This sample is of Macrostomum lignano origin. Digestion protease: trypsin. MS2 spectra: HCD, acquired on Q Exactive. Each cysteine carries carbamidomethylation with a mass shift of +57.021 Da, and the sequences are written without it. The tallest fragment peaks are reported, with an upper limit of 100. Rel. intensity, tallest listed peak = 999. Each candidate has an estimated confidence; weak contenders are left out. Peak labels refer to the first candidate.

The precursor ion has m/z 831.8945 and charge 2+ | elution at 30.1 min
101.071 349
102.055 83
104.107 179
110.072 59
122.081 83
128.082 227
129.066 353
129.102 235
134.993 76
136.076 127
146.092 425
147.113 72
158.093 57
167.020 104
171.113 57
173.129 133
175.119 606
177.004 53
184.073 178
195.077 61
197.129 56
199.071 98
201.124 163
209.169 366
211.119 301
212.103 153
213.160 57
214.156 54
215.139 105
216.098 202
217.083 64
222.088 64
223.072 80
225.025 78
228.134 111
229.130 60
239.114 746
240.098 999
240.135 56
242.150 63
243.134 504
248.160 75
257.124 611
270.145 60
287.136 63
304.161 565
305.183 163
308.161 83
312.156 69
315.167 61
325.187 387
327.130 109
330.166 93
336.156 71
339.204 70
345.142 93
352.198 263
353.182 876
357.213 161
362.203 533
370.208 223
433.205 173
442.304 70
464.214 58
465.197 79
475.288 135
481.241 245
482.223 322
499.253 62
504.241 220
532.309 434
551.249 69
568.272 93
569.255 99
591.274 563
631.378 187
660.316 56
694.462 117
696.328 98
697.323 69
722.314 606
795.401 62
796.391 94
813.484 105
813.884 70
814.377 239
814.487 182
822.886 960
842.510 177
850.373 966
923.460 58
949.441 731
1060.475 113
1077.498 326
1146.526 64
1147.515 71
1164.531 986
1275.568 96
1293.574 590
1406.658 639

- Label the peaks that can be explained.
  b2-NH3+ 240.098
y10+ 1164.531
y7+ 850.373
parent-H2O++ 822.886
b3-NH3+ 353.182
b2-H2O+ 239.114
y8+ 949.441
y12+ 1406.658
b2+ 257.124
y1+ 175.119
y6+ 722.314
y11+ 1293.574
y2+ 304.161
y5+ 591.274
int LE 243.134
a1+ 101.071
y9+ 1077.498
b4-NH3+ 482.223
b3-H2O+ 352.198
b4-H2O+ 481.241
b3+ 370.208
y4+ 504.241
int SQ 216.098
y3+ 433.205
y9-NH3+ 1060.475
int QV 228.134
int ESQ-H2O 327.130
int LE-CO 215.139
b5-NH3+ 569.255
int ES-H2O 199.071
b6-H2O+ 696.328
y11-H2O+ 1275.568
b7-NH3+ 796.391
int LES 330.166
int ESQ 345.142
b5-H2O+ 568.272
immonium E 102.055
y10-NH3+ 1147.515
int LES-H2O 312.156
int ES 217.083
y10-H2O+ 1146.526
int QL 242.150
y2-NH3+ 287.136
b4+ 499.253
b7-H2O+ 795.401
int SQV 315.167
a2+ 229.130
b8-H2O+ 923.460
y1-NH3+ 158.093
int QL-CO 214.156

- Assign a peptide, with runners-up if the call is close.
  #1 QQLESQVQMSAEER (confidence 0.99)

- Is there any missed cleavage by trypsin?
  None present.